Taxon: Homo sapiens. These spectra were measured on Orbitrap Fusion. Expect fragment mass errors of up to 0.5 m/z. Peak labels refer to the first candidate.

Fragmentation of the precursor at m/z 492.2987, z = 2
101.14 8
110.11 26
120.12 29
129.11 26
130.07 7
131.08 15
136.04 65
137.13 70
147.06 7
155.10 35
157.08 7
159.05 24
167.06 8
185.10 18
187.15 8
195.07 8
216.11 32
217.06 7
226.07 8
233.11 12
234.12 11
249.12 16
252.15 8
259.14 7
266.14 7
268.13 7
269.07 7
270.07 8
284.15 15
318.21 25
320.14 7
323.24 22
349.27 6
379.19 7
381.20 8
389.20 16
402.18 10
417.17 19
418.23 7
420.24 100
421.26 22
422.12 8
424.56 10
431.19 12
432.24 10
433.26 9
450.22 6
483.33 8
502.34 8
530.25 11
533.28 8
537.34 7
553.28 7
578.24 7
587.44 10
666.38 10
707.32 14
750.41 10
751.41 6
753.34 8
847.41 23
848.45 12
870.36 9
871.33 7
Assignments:
- y1+ +K[+8.0142], 155.10
- y2+ +Y, 318.21
- y3+ +L, 431.19
- y4+ +V, 530.25
- y5+ +G, 587.44
- y6+ +Y, 750.41
- y7+ +P, 847.41
- b2+ +K[+8.0142]P, 234.12
- b5+ +YGV, 553.28
- b6+ +L, 666.38
- y1-H2O+, 137.13
- b2-H2O+, 216.11
- b3-H2O+, 379.19
- precursor-H2O++, 483.33
- imm(Y), 136.04
- y6+ M+1, 751.41
- y7+ M+1, 848.45
Candidate: K[+8.0142]PYGVLYK[+8.0142]
How sure: confident, 99%
Other possibilities: none close
Chemical formula: C36[13C]12H74N6[15N]4O11 | Matched intensity: 36% | Bonds covered: 7 of 7 | Source protein: Ribosome production factor 2 homolog (RPF2, Q9H7B2) | Species: Homo sapiens